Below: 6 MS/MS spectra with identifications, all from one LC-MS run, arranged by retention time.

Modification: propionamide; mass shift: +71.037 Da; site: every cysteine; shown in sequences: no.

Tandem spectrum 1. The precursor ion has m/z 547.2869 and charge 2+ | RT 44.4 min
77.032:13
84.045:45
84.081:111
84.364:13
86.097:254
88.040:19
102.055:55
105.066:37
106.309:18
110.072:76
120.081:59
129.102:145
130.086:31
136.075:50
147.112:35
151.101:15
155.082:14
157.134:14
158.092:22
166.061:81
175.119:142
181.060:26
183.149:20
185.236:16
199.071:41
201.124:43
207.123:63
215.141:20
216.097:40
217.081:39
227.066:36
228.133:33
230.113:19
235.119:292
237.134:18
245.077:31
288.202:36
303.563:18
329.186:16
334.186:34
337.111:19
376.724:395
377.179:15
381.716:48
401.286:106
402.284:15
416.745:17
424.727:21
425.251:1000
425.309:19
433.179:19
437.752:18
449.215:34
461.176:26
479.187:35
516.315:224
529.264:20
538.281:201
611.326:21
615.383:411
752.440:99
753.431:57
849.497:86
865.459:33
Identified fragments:
175.119,y1
288.202,y2
401.286,y3
516.315,y4
615.383,y5
752.440,y6
376.724,y6²⁺
849.497,y7
425.251,y7²⁺
245.077,b2
479.187,b4
158.092,y1-NH3
227.066,b2-H2O
461.176,b4-H2O
102.055,a1
217.081,a2
538.281,precursor-H2O²⁺
207.123,int PH-CO
235.119,int PH
237.134,int HV
334.186,int PHV
449.215,int DPHV
84.045,imm E-H2O
86.097,imm L/I
88.040,imm D
110.072,imm H
Possible peptides:
1. EDPHVDIIR - 0.99
Protein: Transmembrane protein 43 (TMEM43, A0AAA9S182)
Position in protein: 254-262
Peptide ends: one end was not made by the enzyme
Order taken from the database: E1-D2

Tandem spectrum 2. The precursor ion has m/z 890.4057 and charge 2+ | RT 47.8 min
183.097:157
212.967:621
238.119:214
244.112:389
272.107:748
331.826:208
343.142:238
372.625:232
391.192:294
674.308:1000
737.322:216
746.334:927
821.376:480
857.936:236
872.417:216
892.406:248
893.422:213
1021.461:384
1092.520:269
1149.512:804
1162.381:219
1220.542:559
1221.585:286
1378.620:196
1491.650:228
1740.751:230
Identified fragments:
391.192,y3
674.308,y6
821.376,y7
892.406,y8
1021.461,y9
1149.512,y11
1220.542,y12
1491.650,y14
746.334,y14²⁺
737.322,y14-H2O²⁺
244.112,int PC-CO
272.107,int PC
343.142,int PCA
Possible peptides:
1. SSLPCAGAEAFPADSER as its M+1 isotope - 0.99
Protein: Cysteine protease ATG4B (ATG4B, Q6PZ03)
Position in protein: 185-201
Order taken from the database: S1-L3, P4-C5, G7-A8, P12-D14, S15-R17

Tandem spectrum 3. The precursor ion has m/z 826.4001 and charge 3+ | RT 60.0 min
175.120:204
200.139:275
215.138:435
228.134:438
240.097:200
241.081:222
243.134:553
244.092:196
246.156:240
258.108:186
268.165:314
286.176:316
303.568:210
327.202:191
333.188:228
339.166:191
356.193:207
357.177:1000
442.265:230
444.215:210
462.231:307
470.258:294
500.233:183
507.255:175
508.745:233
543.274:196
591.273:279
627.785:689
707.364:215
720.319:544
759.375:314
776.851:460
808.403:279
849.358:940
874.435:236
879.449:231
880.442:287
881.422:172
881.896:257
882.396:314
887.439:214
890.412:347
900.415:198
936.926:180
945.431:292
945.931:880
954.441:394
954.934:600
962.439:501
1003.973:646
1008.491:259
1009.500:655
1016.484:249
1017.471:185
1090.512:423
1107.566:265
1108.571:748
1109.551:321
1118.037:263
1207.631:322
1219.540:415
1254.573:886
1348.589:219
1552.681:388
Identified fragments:
175.120,y1
246.156,y2
874.435,y7
1552.681,y13
776.851,y13²⁺
890.412,y15²⁺
954.441,y16²⁺
1003.973,y17²⁺
243.134,b2
357.177,b3
470.258,b4
881.896,y15-NH3²⁺
945.431,y16-H2O²⁺
945.931,y16-NH3²⁺
339.166,b3-H2O
215.138,a2
442.265,a4
327.202,int NLV
356.193,int VQQ
882.396,y15-NH3²⁺ isotope
Possible peptides:
1. LENLVQQVSAEDFEKQNEEAR as its M+1 isotope - 0.85
Protein: Dedicator of cytokinesis 8 (DOCK8, E1BNA6)
Position in protein: 240-260
Order taken from the database: L1-E2, Q7-V8, S9-E14, K15-E19

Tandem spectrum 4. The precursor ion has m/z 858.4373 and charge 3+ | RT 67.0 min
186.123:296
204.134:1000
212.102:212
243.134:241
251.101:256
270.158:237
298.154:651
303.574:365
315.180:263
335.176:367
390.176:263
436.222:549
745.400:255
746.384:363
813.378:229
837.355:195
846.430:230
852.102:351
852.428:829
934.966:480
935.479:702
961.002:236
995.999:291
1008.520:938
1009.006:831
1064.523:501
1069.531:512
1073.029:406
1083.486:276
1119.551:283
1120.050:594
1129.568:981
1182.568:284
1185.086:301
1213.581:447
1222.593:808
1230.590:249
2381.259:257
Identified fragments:
204.134,y2
335.176,y3
436.222,y4
1064.523,y10
745.400,y14²⁺
934.966,y17²⁺
1008.520,y18²⁺
1129.568,y20²⁺
1222.593,y21²⁺
315.180,b2
1083.486,b8
1182.568,b9
961.002,b16²⁺
1119.551,b19²⁺
1185.086,b20²⁺
1213.581,b21²⁺
186.123,y2-H2O
298.154,b2-NH3
746.384,b12-NH3²⁺
995.999,b17-NH3²⁺
852.102,precursor-H2O³⁺
852.428,precursor-NH3³⁺
251.101,int YS
390.176,int NQF
1120.050,b19²⁺ isotope
Possible peptides:
1. KWNQFYSEVLGRPTTLSETMGK as its M+1 isotope - 0.99
Order taken from the database: N3-Q4, Y6-E8, L10-R12, P13-L16, S17-E18

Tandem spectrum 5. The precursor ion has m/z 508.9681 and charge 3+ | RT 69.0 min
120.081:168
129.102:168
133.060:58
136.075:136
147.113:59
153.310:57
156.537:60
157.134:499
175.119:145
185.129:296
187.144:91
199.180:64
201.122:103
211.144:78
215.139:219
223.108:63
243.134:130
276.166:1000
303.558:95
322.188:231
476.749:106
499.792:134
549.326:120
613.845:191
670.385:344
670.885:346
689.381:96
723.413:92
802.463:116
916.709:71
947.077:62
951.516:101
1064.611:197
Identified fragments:
175.119,y1
276.166,y2
499.792,y9²⁺
549.326,y10²⁺
613.845,y11²⁺
670.385,y12²⁺
185.129,b2
223.108,y4-NH3²⁺
157.134,a2
211.144,int LP
215.139,int LE-CO
243.134,int LE
670.885,y12²⁺ isotope
Possible peptides:
1. ALLEVLGRLPADTR as its M+1 isotope - 0.90
Protein: Hydroxyacylglutathione hydrolase, mitochondrial (HAGH, Q3B7M2)
Position in protein: 203-216
Order taken from the database: A1-L2, L6-D12

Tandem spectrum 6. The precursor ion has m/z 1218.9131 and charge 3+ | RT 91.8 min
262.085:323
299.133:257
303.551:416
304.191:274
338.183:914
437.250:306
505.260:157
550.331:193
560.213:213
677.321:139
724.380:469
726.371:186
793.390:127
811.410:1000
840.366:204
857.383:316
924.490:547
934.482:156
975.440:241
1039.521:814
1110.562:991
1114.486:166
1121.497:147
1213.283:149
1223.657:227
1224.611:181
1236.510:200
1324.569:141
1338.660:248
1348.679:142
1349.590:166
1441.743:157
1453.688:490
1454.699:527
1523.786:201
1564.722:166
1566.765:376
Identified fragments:
338.183,y2
437.250,y3
550.331,y4
724.380,y5
811.410,y6
924.490,y7
1039.521,y8
1110.562,y9
1223.657,y10
1338.660,y11
1453.688,y12
1566.765,y13
262.085,b2
560.213,b5
857.383,b8
1121.497,b10
1236.510,b11
1349.590,b12
1564.722,b14
793.390,y6-H2O
840.366,b8-NH3
299.133,int PNS
1454.699,y12 isotope
Possible peptides:
1. M(ox)NPNSPSITYDISQLFDFIDDLADLSCLVYR as its M+2 isotope - 0.98
Order taken from the database: M1-N2, P3-S5, P6-I8, T9-Y10, S13-Q14, L15-F18, Y30-R31

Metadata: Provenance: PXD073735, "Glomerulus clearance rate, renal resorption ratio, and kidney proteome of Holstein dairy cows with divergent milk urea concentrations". Material from Bos taurus was analysed. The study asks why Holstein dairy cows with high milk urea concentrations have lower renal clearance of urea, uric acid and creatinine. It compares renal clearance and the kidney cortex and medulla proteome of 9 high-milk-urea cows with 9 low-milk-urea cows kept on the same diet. Sample conditions: strain: German Holstein; material: kidney cortex and medulla; medium: total mixed ration, 15% crude protein. Protein cleavage by trypsin. The data come from Q Exactive HF.